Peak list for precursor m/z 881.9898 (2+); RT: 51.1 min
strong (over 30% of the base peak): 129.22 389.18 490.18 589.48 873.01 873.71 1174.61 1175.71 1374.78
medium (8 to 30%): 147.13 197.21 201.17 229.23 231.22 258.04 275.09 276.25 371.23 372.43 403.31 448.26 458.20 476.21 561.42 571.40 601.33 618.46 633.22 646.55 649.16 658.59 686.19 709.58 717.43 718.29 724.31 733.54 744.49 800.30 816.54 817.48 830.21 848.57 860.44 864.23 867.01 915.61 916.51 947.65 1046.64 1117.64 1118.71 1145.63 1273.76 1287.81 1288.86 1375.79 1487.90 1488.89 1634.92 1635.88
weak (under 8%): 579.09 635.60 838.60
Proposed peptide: KFISLGSDVVVQSGAGAK (prob. 0.99)
Matched intensity: 83% | Measured neutral mass: 1761.965 Da
Peak identities: [(147.13, "y1 +K"), (275.09, "y3 +GA"), (403.31, "y5 +GA"), (490.18, "y6 +S"), (717.43, "y8 +VQ"), (816.54, "y9 +V"), (915.61, "y10 +V"), (1117.64, "y12 +SD"), (1174.61, "y13 +G"), (1287.81, "y14 +L"), (1374.78, "y15 +S"), (1487.90, "y16 +I"), (744.49, "y16++"), (1634.92, "y17 +F"), (276.25, "b2 +KF"), (389.18, "b3 +I"), (476.21, "b4 +S"), (589.48, "b5 +L"), (646.55, "b6 +G"), (733.54, "b7 +S"), (848.57, "b8 +D"), (947.65, "b9 +V"), (1046.64, "b10 +V"), (1145.63, "b11 +V"), (1273.76, "b12 +Q"), (709.58, "b14++ +SG"), (1488.89, "b15 +A"), (129.22, "y1-H2O"), (201.17, "y2-NH3"), (601.33, "y7-NH3"), (579.09, "y13-H2O++"), (635.60, "y14-H2O++"), (371.23, "b3-H2O"), (571.40, "b5-H2O"), (448.26, "a4"), (561.42, "a5"), (458.20, "b4-H2O or y10++"), (618.46, "y7 or a6"), (873.01, "precursor-H2O++"), (718.29, "y8 iso1"), (817.48, "y9 iso1"), (916.51, "y10 iso1"), (1118.71, "y12 iso1"), (1175.71, "y13 iso1"), (1288.86, "y14 iso1"), (1375.79, "y15 iso1"), (1635.88, "y17 iso1")]

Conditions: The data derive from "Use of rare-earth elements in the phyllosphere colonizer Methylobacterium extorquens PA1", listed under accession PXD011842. Material from Methylorubrum extorquens PA1 was analysed. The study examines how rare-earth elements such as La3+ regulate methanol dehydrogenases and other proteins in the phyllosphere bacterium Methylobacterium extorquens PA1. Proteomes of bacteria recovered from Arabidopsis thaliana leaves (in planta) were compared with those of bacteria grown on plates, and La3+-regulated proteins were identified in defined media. Experimental condition: strain: PA1; material: bacterial cells; setting: in planta (Arabidopsis thaliana phyllosphere). The protein sample was treated with trypsin for digestion. Mass spectrometer Orbitrap Fusion, fragmentation HCD. Fragments were measured at unit resolution, so match them within 0.5 m/z.